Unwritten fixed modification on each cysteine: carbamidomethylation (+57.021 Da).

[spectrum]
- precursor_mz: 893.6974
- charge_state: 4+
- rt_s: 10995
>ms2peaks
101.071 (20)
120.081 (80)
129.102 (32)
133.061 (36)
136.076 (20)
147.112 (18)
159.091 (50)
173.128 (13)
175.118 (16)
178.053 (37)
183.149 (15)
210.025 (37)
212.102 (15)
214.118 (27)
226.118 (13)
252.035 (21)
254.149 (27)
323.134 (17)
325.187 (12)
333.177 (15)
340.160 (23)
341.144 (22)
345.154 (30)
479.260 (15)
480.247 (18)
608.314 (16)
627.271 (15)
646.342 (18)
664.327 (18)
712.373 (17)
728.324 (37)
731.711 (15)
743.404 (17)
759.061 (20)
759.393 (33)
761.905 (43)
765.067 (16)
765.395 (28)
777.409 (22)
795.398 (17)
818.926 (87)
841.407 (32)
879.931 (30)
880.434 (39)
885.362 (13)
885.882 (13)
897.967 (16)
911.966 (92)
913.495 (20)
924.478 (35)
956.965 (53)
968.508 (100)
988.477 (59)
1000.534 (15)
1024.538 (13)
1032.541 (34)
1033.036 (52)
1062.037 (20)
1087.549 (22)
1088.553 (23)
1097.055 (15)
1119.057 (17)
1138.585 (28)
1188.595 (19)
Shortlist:
  VNVKNEEIDEM(+15.99)IKEAPGPINFTVFLTM(+15.99)FGEK [90%]
Mods: oxidation on M11 and oxidation on M27
Calculated monoisotopic mass: 3570.7626 Da
Precursor error: -0.6 ppm
Share of listed intensity explained: 37%
Bonds covered: 13 of 30
Order taken from the database: V1-N2, V3-A15, P16-G17, P18-I19, T26-M27, G29-E30
Interpreted peaks:
- y1, 147.112
- y3, 333.177
- y4, 480.247
- y6, 728.324
- y7, 841.407
- y8, 988.477
- y9, 1087.549
- y10, 1188.595
- b2, 214.118
- b15²⁺, 879.931
- b17²⁺, 956.965
- b19²⁺, 1062.037
- b20²⁺, 1119.057
- b21³⁺, 795.398
- y1-H2O, 129.102
- y6-CH4SO, 664.327
- y7-CH4SO, 777.409
- y8-CH4SO, 924.478
- internal APG, 226.118
- internal PIN, 325.187
- internal PGPIN, 479.260
- immonium F, 120.081
- b15²⁺ iso1, 880.434
- y9 iso1, 1088.553

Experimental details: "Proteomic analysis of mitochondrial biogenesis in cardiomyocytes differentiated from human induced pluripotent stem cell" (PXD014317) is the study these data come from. Organisms in this study: Homo sapiens and Mus musculus. Experimental condition: material: heart; time: neonatal (postnatal day 1); extract: mitochondria-enriched protein extract. For digestion, trypsin was used. Mass spectrometer used: Q Exactive.